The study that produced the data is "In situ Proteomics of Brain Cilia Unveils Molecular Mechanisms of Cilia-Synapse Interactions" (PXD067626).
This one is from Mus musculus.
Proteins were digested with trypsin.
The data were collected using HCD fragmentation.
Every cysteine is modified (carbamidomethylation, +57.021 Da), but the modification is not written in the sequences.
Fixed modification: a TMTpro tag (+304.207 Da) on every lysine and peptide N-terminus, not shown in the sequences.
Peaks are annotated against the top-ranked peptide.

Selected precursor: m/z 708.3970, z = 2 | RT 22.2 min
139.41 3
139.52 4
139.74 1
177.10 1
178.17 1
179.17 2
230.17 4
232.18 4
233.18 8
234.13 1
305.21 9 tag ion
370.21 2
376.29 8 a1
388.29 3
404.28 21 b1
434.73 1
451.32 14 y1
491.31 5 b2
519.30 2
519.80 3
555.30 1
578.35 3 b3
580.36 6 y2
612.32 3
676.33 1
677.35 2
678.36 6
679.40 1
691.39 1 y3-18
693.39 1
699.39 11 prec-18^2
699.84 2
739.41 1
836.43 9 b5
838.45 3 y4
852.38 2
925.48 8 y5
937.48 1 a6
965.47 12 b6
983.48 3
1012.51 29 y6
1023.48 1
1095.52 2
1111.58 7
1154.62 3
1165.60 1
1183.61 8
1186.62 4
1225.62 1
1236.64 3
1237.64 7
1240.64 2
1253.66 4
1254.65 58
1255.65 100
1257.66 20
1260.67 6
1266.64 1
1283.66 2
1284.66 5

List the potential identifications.
VSSEEEK, 0.95